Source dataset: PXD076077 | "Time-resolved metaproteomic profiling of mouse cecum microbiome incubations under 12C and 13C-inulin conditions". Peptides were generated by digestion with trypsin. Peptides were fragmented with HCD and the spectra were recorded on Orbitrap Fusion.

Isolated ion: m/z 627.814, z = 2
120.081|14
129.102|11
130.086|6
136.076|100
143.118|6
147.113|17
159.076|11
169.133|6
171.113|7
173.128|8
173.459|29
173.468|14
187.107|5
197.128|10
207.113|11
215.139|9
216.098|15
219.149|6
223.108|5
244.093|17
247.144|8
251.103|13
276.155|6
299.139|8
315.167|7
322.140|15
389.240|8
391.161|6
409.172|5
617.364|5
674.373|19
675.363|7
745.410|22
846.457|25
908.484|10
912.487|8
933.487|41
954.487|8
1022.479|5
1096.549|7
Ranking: {"TGYSTAADVLEK": 0.99}
Calculated monoisotopic mass: 1253.6139 Da | Share of listed intensity explained: 59% | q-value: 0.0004 | Neutral mass: 1253.613 Da
Assignments:
* 129.102 = y(1)-H2O
* 130.086 = y(1)-NH3
* 136.076 = Y immonium
* 147.113 = y(1)
* 159.076 = b(2)
* 223.108 = int. YS-CO
* 251.103 = int. YS
* 276.155 = y(2)
* 322.140 = b(3)
* 389.240 = y(3)
* 391.161 = b(4)-H2O
* 409.172 = b(4)
* 674.373 = y(6)
* 745.410 = y(7)
* 846.457 = y(8)
* 933.487 = y(9)
* 1096.549 = y(10)